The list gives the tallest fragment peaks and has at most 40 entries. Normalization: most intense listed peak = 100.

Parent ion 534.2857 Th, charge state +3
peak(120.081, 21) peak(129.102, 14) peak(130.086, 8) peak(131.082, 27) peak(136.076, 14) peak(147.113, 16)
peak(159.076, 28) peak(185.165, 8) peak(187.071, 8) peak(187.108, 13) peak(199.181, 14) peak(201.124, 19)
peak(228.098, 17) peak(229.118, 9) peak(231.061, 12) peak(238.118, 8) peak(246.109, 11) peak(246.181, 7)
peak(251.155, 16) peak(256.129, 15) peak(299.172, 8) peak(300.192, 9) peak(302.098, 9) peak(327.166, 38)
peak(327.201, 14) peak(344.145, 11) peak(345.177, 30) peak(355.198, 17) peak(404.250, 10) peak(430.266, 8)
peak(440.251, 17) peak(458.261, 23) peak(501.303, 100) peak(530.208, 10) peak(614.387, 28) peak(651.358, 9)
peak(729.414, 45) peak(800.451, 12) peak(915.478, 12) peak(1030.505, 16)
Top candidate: SASVILDDADLPSAVK, high
Formula: C69H117N17O26 | Calculated mass: 1599.8356 Da | Mass error: -0.2 ppm | Share of listed intensity explained: 86% | Bond coverage: 13 of 15 | From protein: Aldehyde dehydrogenase family protein (H16_A1919, Q0KAF1) | Taxon: Cupriavidus necator | Precursor neutral mass: 1599.835 Da | Residues the ladder does not order: S1-A2, S13-A14
Labelled peaks:
129.102,y1-H2O
130.086,y1-NH3
131.082,a2
147.113,y1
159.076,b2
187.071,int DA
187.108,int SV
201.124,int LD-CO
228.098,b3-H2O
229.118,int LD
231.061,int DD
238.118,int PSA-H2O
246.109,b3
246.181,y2
251.155,y5++
256.129,int PSA
300.192,y3-NH3
302.098,int DDA
327.166,b4-H2O
344.145,int LDD
345.177,b4
355.198,int PSAV
404.250,y4
430.266,a5
440.251,b5-H2O
458.261,b5
501.303,y5
614.387,y6
729.414,y7
800.451,y8
915.478,y9
1030.505,y10

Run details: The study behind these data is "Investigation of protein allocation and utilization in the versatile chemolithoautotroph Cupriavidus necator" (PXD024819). Source species: Cupriavidus necator H16. Recorded for this sample: strain: H16 (DSM 428); genome: GCA_000009285.2; material: whole cells; setting: chemostat steady state; medium: minimal medium, ammonium limitation (fructose carbon source); dilution rate: 0.20 per hour. The sample was digested using trypsin. Fragmentation: HCD; instrument: Q Exactive HF.